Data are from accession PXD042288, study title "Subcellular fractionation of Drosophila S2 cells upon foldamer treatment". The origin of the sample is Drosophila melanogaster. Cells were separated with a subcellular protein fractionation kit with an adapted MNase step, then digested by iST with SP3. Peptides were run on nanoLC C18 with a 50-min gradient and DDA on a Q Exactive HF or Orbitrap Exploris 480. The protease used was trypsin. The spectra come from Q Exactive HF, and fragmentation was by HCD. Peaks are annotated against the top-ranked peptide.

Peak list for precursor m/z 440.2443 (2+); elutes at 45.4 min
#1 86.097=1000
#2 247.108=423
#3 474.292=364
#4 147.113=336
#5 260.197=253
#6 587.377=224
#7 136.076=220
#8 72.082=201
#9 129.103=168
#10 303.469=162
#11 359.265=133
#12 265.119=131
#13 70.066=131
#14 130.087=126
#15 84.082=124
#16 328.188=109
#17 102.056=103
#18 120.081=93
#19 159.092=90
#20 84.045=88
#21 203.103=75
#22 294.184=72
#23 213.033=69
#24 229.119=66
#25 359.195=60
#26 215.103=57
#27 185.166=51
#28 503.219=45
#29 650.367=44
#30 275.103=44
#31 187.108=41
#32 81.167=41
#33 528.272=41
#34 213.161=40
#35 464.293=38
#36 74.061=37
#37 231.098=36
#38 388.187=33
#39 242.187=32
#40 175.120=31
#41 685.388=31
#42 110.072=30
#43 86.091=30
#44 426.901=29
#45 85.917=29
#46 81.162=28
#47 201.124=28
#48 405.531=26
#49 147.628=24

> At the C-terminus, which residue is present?
Lysine (K).

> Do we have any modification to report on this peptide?
No modification to report.

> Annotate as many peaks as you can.
| m/z | ion |
|---|---|
| 147.113 | y1 |
| 260.197 | y2 |
| 359.265 | y3 |
| 474.292 | y4 |
| 587.377 | y5 |
| 129.103 | y1-H2O |
| 130.087 | y1-NH3 |
| 242.187 | y2-H2O |
| 275.103 | b2-H2O |
| 388.187 | b3-H2O |
| 503.219 | b4-H2O |
| 102.056 | a1 |
| 265.119 | a2 |
| 185.166 | internal VL-CO |
| 187.108 | internal DV-CO |
| 201.124 | internal LD-CO |
| 213.161 | internal VL |
| 215.103 | internal DV |
| 229.119 | internal LD |
| 328.188 | internal LDV |
| 72.082 | imm(V) |
| 84.045 | imm(E-H2O) |
| 84.082 | imm(K-NH3) |
| 86.097 | imm(L/I) |
| 136.076 | imm(Y) |

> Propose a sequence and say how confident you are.
1) EYLDVLK (99%)

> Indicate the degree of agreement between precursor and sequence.
theoretical_mz=440.2447; error=-1.0 ppm.

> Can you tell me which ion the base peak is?
The peak at m/z 86.097 comes from imm(L/I), that is, the immonium ion of leucine or isoleucine.